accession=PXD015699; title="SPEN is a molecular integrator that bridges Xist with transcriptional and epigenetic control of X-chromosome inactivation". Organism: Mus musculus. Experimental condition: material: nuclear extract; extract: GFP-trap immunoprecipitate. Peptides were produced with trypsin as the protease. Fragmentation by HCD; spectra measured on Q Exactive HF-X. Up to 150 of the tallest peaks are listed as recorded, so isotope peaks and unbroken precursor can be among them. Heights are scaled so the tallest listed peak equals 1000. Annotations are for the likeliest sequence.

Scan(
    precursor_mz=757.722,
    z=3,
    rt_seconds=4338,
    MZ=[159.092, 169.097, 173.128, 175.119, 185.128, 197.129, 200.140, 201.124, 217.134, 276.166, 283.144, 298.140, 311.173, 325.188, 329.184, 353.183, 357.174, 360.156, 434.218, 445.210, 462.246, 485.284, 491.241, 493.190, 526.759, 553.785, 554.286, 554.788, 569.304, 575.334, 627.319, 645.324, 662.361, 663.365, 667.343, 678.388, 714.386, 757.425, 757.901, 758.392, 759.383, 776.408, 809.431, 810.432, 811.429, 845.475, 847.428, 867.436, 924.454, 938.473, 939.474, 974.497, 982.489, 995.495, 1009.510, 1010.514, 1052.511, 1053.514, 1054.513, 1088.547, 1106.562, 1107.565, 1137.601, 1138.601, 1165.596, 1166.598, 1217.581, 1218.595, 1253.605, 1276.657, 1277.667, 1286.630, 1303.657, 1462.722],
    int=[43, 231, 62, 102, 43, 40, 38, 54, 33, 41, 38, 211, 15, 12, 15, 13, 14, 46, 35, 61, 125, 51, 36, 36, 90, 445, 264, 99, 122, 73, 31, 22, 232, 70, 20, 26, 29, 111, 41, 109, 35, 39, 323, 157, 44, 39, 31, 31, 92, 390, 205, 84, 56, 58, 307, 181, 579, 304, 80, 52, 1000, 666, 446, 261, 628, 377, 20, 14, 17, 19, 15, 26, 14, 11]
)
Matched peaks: 175.119 y_1 | 276.166 y_2 | 462.246 y_3 | 575.334 y_4 | 662.361 y_5 | 809.431 y_6 | 938.473 y_7 | 1009.510 y_8 | 1106.562 y_9 | 553.785 y_9^2 | 1276.657 y_11 | 924.454 b_10 | 995.495 b_11 | 1052.511 b_12 | 526.759 b_12^2 | 1165.596 b_13 | 667.343 b_15^2 | 1462.722 b_16 | 1088.547 y_9-H2O | 1137.601 a_13 | 169.097 internal PA | 173.128 internal SI-CO | 201.124 internal SI | 298.140 internal PAE | 325.188 internal GPGL | 445.210 internal PAEF | 645.324 internal PAEFSI | 159.092 imm. W | 554.286 y_9^2 isotope | 554.788 y_9^2 2nd isotope | 663.365 y_5 isotope | 810.432 y_6 isotope | 811.429 y_6 2nd isotope | 939.474 y_7 isotope | 1010.514 y_8 isotope | 1053.514 b_12 isotope | 1054.513 b_12 2nd isotope | 1107.565 y_9 isotope | 1138.601 a_13 isotope | 1166.598 b_13 isotope | 1277.667 y_11 isotope
Proposed sequence: AGGPGLERGEAGIPAEFSIWTR (98%)
Modified residues: none
Calculated monoisotopic mass: 2270.1444 Da
Matched intensity: 86%
Bond coverage: 12 of 21
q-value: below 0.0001
Species: Mus musculus
Neutral mass: 2270.144 Da